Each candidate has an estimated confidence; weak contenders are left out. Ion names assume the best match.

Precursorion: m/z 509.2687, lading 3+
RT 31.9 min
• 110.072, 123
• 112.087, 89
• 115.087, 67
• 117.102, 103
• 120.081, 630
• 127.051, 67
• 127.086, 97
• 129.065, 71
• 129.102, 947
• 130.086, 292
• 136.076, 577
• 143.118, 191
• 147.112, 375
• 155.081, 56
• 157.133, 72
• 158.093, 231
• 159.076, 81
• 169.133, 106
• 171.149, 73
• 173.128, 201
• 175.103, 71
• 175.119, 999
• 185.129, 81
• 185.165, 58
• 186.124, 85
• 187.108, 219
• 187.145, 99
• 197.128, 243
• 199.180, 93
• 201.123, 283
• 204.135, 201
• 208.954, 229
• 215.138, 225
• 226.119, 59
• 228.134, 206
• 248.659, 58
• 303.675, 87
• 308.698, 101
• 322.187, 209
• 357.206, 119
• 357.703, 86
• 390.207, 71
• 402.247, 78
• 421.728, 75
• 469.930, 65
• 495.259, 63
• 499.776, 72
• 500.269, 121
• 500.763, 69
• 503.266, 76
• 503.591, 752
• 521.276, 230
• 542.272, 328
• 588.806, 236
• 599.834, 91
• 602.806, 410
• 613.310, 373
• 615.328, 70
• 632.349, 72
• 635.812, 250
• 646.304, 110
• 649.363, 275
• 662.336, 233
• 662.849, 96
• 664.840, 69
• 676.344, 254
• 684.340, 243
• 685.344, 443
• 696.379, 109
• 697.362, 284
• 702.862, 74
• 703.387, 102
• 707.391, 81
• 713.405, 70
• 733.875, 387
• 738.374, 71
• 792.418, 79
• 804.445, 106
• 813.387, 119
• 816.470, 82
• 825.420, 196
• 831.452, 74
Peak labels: imm R-NH3 112.09; b(2)-NH3++ 120.08; internal-AG 129.07; imm Y 136.08; y(1)-NH3 158.09; y(1) 175.12; internal-VS 187.11; y(2) 322.19; b(6)++ 357.21; b(7)++ 421.73; precursor-H2O+++ 503.27; precursor-NH3+++ 503.59; b(10)++ 521.28; y(4) 542.27; b(11)++ 602.81; y(5) 613.31; y(11)++ 635.81; b(12)++ 676.34; y(6) 684.34; y(12)++ 685.34; b(6)-NH3 696.38; b(6) 713.41; y(7) 813.39; b(7)-NH3 825.42
Top candidate: RVVSRDEAAGYFR
Chance of being right: 99%
Mods: none | Formula: C66H104N22O20 | Theoretical neutral mass: 1524.7797 Da | Backbone bonds with an ion: 9 of 12 | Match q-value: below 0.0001

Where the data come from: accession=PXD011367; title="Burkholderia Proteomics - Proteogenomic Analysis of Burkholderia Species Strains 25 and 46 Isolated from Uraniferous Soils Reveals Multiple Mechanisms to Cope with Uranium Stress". This one is from Burkholderia sp. H5.7(2011). The sample: strain: SRS-46; genome: SAMN08567954; material: cells; treatment: uranyl nitrate; dose: 1000 µM uranium; time: 1 day; medium: 4 M medium with 0.04% yeast extract. Cleavage enzyme: trypsin. The peptides were measured on Q Exactive.